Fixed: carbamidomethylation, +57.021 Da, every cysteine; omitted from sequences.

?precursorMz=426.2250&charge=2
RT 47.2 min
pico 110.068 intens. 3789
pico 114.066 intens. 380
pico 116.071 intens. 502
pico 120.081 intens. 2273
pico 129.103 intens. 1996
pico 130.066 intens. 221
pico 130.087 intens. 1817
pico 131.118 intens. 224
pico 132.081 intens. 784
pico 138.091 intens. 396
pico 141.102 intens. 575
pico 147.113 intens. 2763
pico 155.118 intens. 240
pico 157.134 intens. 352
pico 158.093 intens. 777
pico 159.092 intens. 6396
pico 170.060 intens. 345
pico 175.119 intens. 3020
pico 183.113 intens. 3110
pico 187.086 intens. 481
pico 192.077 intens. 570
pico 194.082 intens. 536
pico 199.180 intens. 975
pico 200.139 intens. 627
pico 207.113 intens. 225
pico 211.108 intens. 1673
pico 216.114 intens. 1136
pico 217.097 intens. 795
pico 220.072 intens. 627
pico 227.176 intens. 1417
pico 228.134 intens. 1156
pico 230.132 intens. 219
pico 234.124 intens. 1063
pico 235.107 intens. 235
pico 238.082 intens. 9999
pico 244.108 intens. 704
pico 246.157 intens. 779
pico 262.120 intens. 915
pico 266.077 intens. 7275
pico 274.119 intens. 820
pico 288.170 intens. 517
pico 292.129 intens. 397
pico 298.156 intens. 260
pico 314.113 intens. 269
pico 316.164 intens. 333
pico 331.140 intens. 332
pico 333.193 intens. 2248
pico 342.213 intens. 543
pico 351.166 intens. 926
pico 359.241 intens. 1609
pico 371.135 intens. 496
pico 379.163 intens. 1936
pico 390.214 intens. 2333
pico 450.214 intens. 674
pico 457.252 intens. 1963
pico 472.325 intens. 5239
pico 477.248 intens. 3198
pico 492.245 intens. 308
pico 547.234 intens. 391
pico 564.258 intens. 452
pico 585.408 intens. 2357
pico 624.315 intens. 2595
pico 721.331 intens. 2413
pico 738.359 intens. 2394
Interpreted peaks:
147.113	y1 +K
333.193	y2 +W
390.214	y3 +G
477.248	y4 +S
624.315	y5 +F
738.359	y6 +N
228.134	b2 +LN
129.103	y1-H2O
130.087	y1-NH3
316.164	y2-NH3
721.331	y6-NH3
211.108	b2-NH3
200.139	a2
274.119	internal FSG-H2O
292.129	internal FSG
331.140	internal SGW
120.081	imm(F)
159.092	imm(W)
Peptide call: LNFSGWK
Est. probability: 99%
Other possibilities: -
Modifications: none
Elemental formula: C41H58N10O10
Calculated monoisotopic mass: 850.4337 Da
Precursor error: +2.0 ppm
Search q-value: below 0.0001
Precursor neutral mass: 850.435 Da
Stretches of unproven order: none

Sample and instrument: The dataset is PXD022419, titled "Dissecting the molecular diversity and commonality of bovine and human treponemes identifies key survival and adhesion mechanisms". Recorded for this sample: material: cell pellet. For digestion, trypsin was used. Instrument used: Q Exactive.